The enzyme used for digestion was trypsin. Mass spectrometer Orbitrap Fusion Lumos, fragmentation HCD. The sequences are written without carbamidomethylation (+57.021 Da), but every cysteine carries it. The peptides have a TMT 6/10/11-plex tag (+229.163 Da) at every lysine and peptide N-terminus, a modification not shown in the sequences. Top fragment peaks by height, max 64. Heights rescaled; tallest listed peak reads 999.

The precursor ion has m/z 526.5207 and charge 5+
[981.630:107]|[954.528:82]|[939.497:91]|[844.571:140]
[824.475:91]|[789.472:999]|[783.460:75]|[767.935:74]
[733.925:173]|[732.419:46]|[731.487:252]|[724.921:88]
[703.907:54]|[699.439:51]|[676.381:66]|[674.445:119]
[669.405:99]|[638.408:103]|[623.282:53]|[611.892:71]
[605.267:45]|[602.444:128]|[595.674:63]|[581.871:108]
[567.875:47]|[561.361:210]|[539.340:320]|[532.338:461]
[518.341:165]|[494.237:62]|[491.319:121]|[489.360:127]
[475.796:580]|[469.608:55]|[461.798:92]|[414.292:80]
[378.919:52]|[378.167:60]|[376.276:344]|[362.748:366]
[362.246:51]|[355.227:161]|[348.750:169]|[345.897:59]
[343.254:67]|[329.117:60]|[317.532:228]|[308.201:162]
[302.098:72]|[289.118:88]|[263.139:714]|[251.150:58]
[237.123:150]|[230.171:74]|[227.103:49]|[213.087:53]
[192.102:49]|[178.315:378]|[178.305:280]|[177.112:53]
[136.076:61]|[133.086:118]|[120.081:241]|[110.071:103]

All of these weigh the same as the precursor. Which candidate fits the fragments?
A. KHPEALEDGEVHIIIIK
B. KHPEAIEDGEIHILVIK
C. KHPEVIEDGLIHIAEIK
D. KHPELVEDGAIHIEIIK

Answer: D
Per candidate, the matched b and y ions number 7 for A, 5 for B, 12 for C and 24 for D.

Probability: 0.99
Annotation:
110.071  imm H
227.103  PE internal
230.171  tag ion
251.150  IH internal
302.098  EDG internal
317.532  b4(3+)
355.227  b5(3+)
362.748  b2(2+)
376.276  y1
469.608  b8(3+)
475.796  b4(2+)
489.360  y2
491.319  y6(2+)
532.338  b5(2+)
581.871  b6(2+)
595.674  b12(3+)
602.444  y3
611.892  y9(2+)
669.405  y10(2+)
676.381  b14(3+)
703.907  b8(2+)
724.921  y11-H2O(2+)
731.487  y4
732.419  b9(2+)
733.925  y11(2+)
767.935  b10(2+)
783.460  y12(2+)
824.475  b11(2+)
844.571  y5
981.630  y6